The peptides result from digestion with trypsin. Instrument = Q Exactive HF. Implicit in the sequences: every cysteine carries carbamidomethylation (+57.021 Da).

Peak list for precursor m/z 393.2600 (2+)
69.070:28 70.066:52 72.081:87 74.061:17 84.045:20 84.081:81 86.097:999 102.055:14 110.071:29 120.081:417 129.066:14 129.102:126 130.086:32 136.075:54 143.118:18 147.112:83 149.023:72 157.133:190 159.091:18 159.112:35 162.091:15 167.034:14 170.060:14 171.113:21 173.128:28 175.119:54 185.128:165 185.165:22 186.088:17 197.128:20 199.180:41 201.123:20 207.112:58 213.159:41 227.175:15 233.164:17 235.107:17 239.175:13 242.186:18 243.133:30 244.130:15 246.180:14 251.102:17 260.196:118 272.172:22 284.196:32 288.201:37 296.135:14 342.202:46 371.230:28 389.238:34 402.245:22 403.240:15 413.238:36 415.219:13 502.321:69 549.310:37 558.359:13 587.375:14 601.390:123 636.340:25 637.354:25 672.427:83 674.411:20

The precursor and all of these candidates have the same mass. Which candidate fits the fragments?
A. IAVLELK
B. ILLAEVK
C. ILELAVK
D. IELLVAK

Choice A, IAVLELK. b and y ions that find a matching peak: 8 for A, 4 for B, 4 for C and 3 for D.

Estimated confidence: 98%
Assigned peaks:
imm(L/I): 86.097
a2: 157.133
b2: 185.128
y1-18: 129.102
y5: 601.390
y2: 260.196
imm(V): 72.081
y1: 147.112
y6: 672.427
imm(K-17): 84.081
y4: 502.321
VLE internal: 342.202
VL internal: 213.159
AVLE internal: 413.238
y3: 389.238
y1-17: 130.086
b3: 284.196
LE internal: 243.133
y3-18: 371.230
VL-28 internal: 185.165
AV internal: 171.113
imm(E-18): 84.045
y2-18: 242.186
AV-28 internal: 143.118
imm(E): 102.055